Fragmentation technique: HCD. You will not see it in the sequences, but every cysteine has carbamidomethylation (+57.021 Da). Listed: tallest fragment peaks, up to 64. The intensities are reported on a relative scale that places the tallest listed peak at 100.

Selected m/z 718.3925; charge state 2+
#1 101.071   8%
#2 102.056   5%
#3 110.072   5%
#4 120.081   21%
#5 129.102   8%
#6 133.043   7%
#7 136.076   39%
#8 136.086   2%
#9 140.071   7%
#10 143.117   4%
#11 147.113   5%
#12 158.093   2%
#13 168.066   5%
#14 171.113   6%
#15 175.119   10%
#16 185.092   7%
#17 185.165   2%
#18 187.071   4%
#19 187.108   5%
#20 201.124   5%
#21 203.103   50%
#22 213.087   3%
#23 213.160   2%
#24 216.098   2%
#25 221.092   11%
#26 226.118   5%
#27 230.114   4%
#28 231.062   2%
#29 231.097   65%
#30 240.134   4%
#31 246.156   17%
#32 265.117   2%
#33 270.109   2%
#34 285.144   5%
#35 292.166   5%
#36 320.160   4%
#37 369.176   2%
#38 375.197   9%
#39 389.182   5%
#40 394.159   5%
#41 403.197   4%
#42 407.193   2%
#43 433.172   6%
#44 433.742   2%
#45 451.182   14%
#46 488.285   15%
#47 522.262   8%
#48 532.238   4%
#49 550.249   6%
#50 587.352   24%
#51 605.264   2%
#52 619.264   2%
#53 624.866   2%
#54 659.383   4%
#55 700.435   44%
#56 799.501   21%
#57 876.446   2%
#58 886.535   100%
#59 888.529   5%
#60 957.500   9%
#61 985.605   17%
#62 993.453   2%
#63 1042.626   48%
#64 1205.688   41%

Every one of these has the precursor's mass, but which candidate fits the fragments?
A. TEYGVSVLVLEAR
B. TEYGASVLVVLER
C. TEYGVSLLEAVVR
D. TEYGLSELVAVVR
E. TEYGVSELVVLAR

A fits best. The counts of b and y ions that match are 15 for A, 7 for B, 10 for C, 7 for D and 11 for E.

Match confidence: very strong
Annotation: 102.056 [imm E], 136.076 [imm Y], 158.093 [y1-NH3], 175.119 [y1], 185.165 [internal-VL-CO], 187.108 [internal-VS], 203.103 [a2], 213.087 [b2-H2O], 213.160 [internal-VL], 221.092 [internal-YG], 231.097 [b2], 246.156 [y2], 320.160 [internal-YGV], 375.197 [y3], 394.159 [b3], 407.193 [internal-YGVS], 433.172 [b4-H2O], 451.182 [b4], 488.285 [y4], 532.238 [b5-H2O], 550.249 [b5], 587.352 [y5], 700.435 [y6], 799.501 [y7], 886.535 [y8], 985.605 [y9], 1042.626 [y10], 1205.688 [y11]